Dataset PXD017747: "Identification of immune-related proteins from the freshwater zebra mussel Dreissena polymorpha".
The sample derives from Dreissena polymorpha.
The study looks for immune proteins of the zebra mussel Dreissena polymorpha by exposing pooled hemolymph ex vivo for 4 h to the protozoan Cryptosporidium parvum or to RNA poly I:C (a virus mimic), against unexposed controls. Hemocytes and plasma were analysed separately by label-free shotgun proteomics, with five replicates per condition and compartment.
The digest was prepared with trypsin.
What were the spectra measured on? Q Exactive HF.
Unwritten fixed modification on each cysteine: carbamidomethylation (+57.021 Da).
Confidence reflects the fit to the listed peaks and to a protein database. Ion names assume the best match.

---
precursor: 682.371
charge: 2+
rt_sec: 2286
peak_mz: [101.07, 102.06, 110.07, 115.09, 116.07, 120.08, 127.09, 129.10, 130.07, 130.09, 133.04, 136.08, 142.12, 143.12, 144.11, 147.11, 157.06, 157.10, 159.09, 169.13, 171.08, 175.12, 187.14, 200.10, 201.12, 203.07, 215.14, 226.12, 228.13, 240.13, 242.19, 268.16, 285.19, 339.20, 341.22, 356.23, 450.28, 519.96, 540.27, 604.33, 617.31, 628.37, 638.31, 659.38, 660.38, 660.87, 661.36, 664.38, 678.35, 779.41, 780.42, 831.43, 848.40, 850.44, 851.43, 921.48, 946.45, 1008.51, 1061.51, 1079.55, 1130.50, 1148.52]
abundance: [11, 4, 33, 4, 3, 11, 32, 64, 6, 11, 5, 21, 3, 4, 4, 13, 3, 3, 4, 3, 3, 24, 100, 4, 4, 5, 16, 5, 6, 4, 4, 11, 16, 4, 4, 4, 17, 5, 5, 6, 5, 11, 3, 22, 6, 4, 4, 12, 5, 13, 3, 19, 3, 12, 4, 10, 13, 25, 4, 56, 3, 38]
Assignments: 175.12 y1 +R, 450.28 y3 +KF, 664.38 y5 +VD, 779.41 y6 +D, 850.44 y7 +A, 921.48 y8 +A, 1008.51 y9 +S, 1079.55 y10 +A, 540.27 y10 2+, 604.33 y11 2+ +K, 157.10 b1 +[Carbamyl]-I, 285.19 b2 +K, 356.23 b3 +A, 268.16 b2-NH3, 339.20 b3-NH3, 129.10 a1, 120.08 immonium F
Leading candidate: [Carbamyl]-IKASAADVDKFR
Conf.: 0.55
Other contenders: IK[Carbamyl]ASAADVDKFR (0.25)
Measured neutral mass: 1362.727 Da